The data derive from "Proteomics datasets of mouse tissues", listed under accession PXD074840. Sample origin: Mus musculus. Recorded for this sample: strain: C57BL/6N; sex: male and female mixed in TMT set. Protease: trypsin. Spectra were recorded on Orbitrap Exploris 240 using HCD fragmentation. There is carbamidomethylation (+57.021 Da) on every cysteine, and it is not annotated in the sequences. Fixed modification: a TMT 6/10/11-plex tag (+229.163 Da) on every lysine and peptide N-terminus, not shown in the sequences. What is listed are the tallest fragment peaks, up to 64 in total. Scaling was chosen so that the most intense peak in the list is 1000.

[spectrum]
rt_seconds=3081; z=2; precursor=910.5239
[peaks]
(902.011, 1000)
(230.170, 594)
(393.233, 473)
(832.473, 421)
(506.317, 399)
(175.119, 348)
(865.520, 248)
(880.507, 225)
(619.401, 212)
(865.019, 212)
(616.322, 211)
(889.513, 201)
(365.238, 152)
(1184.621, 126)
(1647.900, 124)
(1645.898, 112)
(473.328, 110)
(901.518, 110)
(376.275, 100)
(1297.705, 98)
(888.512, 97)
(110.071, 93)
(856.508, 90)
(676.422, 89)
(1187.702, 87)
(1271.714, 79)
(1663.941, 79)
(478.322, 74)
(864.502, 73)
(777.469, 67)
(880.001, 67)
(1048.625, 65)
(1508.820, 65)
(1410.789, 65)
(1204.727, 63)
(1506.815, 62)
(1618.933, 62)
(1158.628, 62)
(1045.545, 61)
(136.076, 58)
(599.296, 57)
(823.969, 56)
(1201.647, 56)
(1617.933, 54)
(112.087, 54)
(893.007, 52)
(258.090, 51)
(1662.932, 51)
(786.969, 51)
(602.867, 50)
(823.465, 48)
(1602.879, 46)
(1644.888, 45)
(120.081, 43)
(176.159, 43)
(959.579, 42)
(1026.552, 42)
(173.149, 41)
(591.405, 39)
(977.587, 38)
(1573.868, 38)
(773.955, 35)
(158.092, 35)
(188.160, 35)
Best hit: YLLGTSLARPCIAR
ID confidence: 99%
Chemical formula: C78[13C]4H139N22[15N]O21S; Backbone bonds with an ion: 10 of 13; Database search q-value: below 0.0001; Source protein: Argininosuccinate synthase (Ass1, P16460); Residues: 87-100; Precursor neutral mass: 1819.033 Da; Residues the ladder does not order: P10-A13
Marked peaks: imm. R-NH3 = 112.087, imm. Y = 136.076, y1-NH3 = 158.092, y1 = 175.119, cleaved tag = 230.170, int PC = 258.090, a1 = 365.238, b1 = 393.233, a2 = 478.322, b2 = 506.317, a3 = 591.405, y5-NH3 = 599.296, b9²⁺ = 602.867, y5 = 616.322, b3 = 619.401, b4 = 676.422, b5 = 777.469, b13²⁺ = 823.465, b13²⁺ 13C = 823.969, b6 = 864.502, precursor-H2O²⁺ = 901.518, precursor-NH3²⁺ = 902.011, b7-H2O = 959.579, b7 = 977.587, y9-NH3 = 1026.552, b8 = 1048.625, y11-NH3 = 1184.621, b9-NH3 = 1187.702, y11 = 1201.647, b9 = 1204.727, y12-NH3 = 1297.705, y13-NH3 = 1410.789